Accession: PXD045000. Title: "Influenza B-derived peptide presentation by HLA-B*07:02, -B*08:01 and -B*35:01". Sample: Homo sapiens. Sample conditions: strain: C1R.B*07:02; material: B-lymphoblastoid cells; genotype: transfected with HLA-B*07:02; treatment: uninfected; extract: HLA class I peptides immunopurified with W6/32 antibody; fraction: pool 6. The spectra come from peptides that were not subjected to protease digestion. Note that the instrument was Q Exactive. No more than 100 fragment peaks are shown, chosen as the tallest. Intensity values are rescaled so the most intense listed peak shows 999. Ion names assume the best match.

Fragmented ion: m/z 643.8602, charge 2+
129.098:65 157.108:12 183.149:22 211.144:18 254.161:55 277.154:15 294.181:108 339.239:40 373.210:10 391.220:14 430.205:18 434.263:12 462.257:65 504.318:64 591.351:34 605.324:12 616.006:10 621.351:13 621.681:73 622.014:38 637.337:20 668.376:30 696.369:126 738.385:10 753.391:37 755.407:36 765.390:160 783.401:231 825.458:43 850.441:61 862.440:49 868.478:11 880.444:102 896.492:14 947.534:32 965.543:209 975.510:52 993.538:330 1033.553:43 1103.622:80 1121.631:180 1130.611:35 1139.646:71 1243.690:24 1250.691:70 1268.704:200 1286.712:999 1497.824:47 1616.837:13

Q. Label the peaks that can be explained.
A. y2 at 294.181, y4 at 504.318, y5 at 591.351, y7 at 825.458, y8 at 896.492, y9 at 1033.553, y10 at 1130.611, b2 at 254.161, b3 at 391.220, b4 at 462.257, b6 at 696.369, b7 at 783.401, b9 at 993.538, b10 at 1121.631, y2-NH3 at 277.154, b3-H2O at 373.210, b7-H2O at 765.390, b8-H2O at 862.440, b10-H2O at 1103.622, a4 at 434.263, a6 at 668.376, a7 at 755.407, a9 at 965.543, prec at 1286.712, int(PI-CO) at 183.149, int(PI) at 211.144, int(PIK) at 339.239

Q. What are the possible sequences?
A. RPHAPHSPIKF (0.99)

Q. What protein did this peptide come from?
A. Ephrin-A3 (EFNA3, P52797), residues 112 to 122.